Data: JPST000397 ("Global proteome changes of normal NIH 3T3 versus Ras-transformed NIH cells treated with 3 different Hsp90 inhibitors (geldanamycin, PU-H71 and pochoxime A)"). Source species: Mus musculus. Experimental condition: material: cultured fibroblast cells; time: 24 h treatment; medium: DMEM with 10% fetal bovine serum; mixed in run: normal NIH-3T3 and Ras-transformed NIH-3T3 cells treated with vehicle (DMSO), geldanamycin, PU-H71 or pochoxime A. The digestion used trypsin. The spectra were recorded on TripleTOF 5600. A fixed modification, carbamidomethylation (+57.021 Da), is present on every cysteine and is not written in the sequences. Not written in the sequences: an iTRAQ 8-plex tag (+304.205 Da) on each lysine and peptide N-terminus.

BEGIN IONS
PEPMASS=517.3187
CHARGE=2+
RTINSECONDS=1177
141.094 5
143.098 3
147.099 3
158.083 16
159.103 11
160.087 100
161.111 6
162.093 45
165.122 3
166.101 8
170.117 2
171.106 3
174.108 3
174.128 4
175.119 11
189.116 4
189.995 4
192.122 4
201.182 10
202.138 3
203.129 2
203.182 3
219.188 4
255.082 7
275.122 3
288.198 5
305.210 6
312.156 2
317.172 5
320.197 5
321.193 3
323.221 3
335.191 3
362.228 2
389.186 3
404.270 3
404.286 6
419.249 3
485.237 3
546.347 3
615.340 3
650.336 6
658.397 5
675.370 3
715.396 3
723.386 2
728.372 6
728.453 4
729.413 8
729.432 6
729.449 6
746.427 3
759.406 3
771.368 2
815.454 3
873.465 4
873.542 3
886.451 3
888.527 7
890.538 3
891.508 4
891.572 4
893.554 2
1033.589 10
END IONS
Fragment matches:
* 175.12 = y1 +R
* 288.20 = y2 +L
* 658.40 = y6
* 546.35 = b3 +AAV
* 746.43 = b5 +AE
* 305.21 = cleaved tag
Match: AAVAELR (possible)